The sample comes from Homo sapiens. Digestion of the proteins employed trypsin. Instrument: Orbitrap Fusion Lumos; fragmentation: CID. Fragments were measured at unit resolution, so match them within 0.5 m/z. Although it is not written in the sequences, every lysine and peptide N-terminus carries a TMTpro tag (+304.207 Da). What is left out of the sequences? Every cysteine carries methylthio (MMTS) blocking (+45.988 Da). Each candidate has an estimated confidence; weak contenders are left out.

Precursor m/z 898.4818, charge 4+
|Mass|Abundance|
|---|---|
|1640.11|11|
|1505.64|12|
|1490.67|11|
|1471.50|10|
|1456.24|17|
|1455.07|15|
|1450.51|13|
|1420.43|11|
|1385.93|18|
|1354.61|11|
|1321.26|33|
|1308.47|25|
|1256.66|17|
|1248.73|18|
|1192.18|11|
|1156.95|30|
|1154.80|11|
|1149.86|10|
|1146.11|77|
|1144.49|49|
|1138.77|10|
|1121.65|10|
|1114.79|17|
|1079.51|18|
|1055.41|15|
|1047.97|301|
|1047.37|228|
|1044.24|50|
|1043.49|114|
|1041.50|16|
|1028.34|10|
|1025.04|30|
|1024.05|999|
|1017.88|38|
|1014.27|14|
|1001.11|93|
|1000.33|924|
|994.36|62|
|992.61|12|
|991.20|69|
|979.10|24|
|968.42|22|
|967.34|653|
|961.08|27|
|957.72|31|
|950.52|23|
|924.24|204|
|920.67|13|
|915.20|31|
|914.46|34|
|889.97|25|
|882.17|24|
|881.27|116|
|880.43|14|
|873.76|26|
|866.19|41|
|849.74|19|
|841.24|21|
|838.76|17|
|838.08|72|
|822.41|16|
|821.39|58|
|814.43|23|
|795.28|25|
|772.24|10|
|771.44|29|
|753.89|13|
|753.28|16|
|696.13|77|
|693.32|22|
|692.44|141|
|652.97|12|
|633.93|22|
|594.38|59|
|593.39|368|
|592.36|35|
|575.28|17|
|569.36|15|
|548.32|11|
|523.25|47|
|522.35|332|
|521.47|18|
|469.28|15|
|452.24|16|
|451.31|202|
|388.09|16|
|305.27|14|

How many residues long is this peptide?
Its length is 21 residues.

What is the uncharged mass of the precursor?
That works out to 3589.898 Da: (m/z − 1.00728) × 4.

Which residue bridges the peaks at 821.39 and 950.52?
The interval measures 129.13 and matches glutamate (E), residue mass 129.04.

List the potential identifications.
#1 KEAAEEKEEEPEAEEEEVAAK - firm

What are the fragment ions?
* 451.31 = y1
* 522.35 = y2
* 593.39 = y3
* 692.44 = y4
* 821.39 = y5
* 950.52 = y6
* 633.93 = b6²⁺
* 914.46 = b8²⁺
* 979.10 = b9²⁺
* 1043.49 = b10²⁺
* 1321.26 = b15²⁺
* 881.27 = b15³⁺
* 924.24 = b16³⁺
* 967.34 = b17³⁺
* 1000.33 = b18³⁺
* 1024.05 = b19³⁺
* 1047.97 = b20³⁺
* 452.24 = y1+i
* 523.25 = y2+i
* 594.38 = y3+i
* 693.32 = y4+i
* 822.41 = y5+i

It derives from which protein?
Neurofilament medium polypeptide (NEFM, P07197), residues 489 to 509.

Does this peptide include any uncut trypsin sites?
2 altogether: after K1 and K7.